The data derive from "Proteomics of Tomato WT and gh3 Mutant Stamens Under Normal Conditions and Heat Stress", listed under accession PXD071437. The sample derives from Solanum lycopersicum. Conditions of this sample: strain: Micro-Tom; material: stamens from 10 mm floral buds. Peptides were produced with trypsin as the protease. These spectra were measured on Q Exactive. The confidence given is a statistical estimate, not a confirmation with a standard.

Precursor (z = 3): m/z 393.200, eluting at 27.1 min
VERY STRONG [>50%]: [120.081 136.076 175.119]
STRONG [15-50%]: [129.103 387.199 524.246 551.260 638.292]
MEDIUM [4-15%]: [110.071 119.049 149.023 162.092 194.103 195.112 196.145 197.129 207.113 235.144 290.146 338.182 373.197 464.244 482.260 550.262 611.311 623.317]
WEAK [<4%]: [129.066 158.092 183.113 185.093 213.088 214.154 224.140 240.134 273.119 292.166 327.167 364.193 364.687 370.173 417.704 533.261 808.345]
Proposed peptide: QLKEEYPDR
How sure: secure
Modified residues: none
Theoretical neutral mass: 1176.5775 Da
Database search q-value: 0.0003
Source protein: dihydropyrimidine dehydrogenase (NADP(+)) (PYD1A, Q8H6B5)
Position in protein: 149-157
Taxon: Solanum lycopersicum
Order taken from the database: Q1-K3
Matched peaks: 136.076 Imm-Y, 158.092 y1-NH3, 175.119 y1, 185.093 int PD-CO, 194.103 y3++, 213.088 int PD, 214.154 a2, 224.140 b2-H2O, 273.119 y2-NH3, 290.146 y2, 370.173 y3-NH3, 387.199 y3, 482.260 b4-NH3, 550.262 y4, 808.345 y6